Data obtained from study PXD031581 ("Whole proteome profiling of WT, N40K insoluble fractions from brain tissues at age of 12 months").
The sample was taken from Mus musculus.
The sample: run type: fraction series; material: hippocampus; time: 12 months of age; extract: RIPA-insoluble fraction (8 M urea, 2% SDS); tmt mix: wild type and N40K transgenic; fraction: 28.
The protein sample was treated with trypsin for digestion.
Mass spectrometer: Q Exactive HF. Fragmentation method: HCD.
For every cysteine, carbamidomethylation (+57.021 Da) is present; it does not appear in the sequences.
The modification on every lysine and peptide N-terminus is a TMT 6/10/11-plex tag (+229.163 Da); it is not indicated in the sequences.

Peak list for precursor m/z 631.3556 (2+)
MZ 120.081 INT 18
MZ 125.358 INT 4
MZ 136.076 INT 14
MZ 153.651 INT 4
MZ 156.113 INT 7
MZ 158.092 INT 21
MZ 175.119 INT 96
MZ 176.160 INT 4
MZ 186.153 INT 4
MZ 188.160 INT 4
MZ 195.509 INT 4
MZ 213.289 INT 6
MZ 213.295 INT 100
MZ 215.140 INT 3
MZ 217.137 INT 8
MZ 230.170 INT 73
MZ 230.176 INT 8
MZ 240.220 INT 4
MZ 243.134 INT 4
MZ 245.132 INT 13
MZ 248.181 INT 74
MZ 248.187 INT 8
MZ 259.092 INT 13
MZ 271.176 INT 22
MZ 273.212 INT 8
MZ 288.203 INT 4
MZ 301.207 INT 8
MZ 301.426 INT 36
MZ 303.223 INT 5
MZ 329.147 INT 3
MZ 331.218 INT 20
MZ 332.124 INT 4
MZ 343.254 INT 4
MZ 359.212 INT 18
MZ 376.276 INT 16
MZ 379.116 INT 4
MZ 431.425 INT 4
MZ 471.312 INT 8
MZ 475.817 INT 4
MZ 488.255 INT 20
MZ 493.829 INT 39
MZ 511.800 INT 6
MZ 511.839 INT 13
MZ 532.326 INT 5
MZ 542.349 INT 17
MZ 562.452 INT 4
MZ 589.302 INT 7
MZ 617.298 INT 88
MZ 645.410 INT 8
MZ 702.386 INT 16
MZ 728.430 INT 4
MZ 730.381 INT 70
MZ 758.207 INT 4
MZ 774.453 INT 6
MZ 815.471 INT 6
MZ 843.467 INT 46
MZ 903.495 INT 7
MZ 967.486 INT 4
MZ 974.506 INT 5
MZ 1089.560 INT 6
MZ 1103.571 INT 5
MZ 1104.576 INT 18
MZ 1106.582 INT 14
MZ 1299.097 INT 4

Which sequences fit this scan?
EEEILMLR (prob. 0.99)

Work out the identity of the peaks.
y1-NH3 (158.092); y1 (175.119); int EI-CO (215.140); int LM-CO (217.137); cleaved tag (230.170); int EI (243.134); int LM (245.132); int EE (259.092); y2-NH3 (271.176); y2 (288.203); a1 (331.218); b1 (359.212); b2 (488.255); y4 (532.326); a3 (589.302); b3 (617.298); y5 (645.410); a4 (702.386); b4 (730.381); y6 (774.453); a5 (815.471); b5 (843.467); y7 (903.495); b6 (974.506)

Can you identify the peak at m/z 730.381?
The ion observed at m/z 730.381 is b4. It represents the first 4 residues (EEEI), charge 1+.

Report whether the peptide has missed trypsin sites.
Zero.